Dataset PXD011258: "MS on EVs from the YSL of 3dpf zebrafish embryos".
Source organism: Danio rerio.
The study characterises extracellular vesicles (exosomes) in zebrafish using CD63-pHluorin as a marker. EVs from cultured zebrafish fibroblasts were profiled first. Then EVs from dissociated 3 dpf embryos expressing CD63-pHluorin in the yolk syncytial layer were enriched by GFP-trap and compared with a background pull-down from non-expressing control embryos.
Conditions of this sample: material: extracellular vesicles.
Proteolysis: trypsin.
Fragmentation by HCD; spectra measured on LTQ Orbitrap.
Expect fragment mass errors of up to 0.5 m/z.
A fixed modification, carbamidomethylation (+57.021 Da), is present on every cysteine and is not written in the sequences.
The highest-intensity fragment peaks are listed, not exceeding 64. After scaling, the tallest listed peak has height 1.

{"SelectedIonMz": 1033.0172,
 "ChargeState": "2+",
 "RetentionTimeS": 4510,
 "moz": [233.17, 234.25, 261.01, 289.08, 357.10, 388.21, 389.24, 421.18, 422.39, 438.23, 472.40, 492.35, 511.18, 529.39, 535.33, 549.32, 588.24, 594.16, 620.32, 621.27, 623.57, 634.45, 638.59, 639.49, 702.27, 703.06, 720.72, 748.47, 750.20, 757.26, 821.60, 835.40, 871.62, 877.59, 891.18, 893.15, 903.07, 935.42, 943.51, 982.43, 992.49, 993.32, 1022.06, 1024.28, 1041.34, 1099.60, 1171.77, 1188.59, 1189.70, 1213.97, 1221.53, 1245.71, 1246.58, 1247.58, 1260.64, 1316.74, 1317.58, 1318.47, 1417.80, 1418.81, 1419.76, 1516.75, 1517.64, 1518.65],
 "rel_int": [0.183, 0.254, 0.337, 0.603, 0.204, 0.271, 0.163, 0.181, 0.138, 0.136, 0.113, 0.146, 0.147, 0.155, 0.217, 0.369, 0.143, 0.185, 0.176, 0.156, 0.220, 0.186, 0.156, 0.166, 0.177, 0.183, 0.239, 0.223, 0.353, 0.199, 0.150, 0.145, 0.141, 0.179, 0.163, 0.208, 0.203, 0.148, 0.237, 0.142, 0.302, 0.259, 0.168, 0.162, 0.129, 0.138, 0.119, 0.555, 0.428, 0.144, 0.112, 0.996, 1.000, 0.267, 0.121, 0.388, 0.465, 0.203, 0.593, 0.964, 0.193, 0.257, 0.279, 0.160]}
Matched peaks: y6 634.45 | y9 935.42 | y10 992.49 | y12 1188.59 | y13 1245.71 | y13 2+ 623.57 | y14 1316.74 | y15 1417.80 | y16 1516.75 | y18 2+ 903.07 | b2 261.01 | b3 421.18 | b4 549.32 | b8 877.59 | y5-H2O 529.39 | a2 233.17 | a5 620.32 | precursor-H2O 2+ 1024.28 | y12 M+1 1189.70 | y16 M+1 1517.64
Proposed peptides:
1. FICQVTAGPVGTAESATEVK | secure
Monoisotopic mass: 2064.0198 Da; Observed mass: 2064.020 Da